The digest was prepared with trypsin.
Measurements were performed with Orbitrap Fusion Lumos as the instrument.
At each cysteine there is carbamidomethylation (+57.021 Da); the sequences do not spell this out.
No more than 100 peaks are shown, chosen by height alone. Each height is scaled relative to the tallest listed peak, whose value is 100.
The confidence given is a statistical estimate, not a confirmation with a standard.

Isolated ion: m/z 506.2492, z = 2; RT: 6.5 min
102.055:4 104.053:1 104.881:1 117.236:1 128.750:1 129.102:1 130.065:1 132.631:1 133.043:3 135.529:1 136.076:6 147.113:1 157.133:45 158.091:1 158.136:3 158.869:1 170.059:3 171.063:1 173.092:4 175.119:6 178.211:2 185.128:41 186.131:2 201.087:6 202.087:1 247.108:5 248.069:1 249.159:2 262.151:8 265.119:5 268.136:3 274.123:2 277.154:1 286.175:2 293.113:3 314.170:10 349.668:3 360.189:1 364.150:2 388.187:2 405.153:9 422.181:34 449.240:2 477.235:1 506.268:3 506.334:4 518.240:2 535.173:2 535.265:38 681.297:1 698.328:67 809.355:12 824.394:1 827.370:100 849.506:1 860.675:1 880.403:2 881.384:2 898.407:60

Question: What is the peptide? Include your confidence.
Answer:
1. LAEYICSR	very strong, 99%

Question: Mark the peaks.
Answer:
102.055 → imm. E
133.043 → imm. C(cam)
136.076 → imm. Y
157.133 → a2
158.091 → y1-NH3
158.136 → a2 13C
173.092 → AE-CO internal
175.119 → y1
185.128 → b2
186.131 → b2 13C
201.087 → AE internal
248.069 → CS internal
249.159 → YI-CO internal
262.151 → y2
265.119 → EY-CO internal
268.136 → y4++
274.123 → IC internal
277.154 → YI internal
286.175 → a3
293.113 → EY internal
314.170 → b3
349.668 → y5++
364.150 → AEY internal
405.153 → y3-NH3
422.181 → y3
449.240 → a4
477.235 → b4
518.240 → y4-NH3
535.265 → y4
681.297 → y5-NH3
698.328 → y5
809.355 → y6-H2O
827.370 → y6
880.403 → y7-H2O
881.384 → y7-NH3
898.407 → y7

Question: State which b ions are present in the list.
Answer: b2, b3 and b4.

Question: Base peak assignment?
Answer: m/z: 827.370 | Ion: y6 | Description: the last 6 residues (EYICSR), charge 1+

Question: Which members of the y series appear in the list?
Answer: y1, y2, y3, y4, y5, y6 and y7.